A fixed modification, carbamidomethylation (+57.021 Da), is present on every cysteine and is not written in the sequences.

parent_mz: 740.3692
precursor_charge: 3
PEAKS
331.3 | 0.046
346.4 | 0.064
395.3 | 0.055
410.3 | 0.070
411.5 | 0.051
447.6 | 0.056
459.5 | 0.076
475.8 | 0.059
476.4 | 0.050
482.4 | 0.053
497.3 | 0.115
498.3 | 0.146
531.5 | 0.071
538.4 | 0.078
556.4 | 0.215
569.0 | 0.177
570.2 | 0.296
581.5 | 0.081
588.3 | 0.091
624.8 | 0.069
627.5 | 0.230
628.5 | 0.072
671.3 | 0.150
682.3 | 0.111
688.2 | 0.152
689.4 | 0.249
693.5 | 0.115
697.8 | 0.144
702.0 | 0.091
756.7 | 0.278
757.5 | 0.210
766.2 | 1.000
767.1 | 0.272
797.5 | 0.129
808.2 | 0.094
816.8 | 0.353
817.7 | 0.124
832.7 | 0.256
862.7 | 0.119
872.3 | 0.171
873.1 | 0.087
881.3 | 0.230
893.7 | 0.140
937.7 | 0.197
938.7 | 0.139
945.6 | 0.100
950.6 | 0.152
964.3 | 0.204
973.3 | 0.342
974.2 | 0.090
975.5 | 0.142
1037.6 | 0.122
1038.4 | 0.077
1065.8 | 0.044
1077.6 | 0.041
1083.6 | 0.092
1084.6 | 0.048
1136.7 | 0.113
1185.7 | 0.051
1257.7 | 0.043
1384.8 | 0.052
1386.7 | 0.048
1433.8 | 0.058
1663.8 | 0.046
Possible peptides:
  ASGDKETPPAEGEGHEAPIAKK	99%
Molecular formula: C94H151N27O35 | Precursor mass error: -0.4 ppm | Backbone bonds with an ion: 13 of 21 | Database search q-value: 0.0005 | Protein match: SH3 and PX domain-containing protein 2A (SH3PXD2A, Q5TCZ1) | Neutral mass: 2218.086 Da
Peaks accounted for:
331.3,b4
346.4,y3
447.6,y8(2+)
459.5,y4
475.8,y9(2+)
538.4,y5-H2O
556.4,y5
569.0,y11(2+)
588.3,b6
627.5,y6
628.5,y6 iso1
671.3,b7-H2O
688.2,y20(3+)
689.4,b7
766.2,y15(2+)
816.8,y16(2+)
832.7,b17(2+)
872.3,y17-H2O(2+) or b18-H2O(2+)
881.3,y17(2+) or b18(2+)
893.7,y8
937.7,b19(2+)
950.6,y9
973.3,b20(2+)
1083.6,b11
1084.6,b11 iso1
1136.7,y11
1433.8,y14
1663.8,b17

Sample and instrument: The sample was obtained from Homo sapiens. The sample: strain: MDA-MB-231; material: cells; extract: avidin pulldown of biotinylated proteins. The enzyme used for digestion was trypsin. Instrument | LTQ Orbitrap Velos. Expect fragment mass errors of up to 0.5 m/z.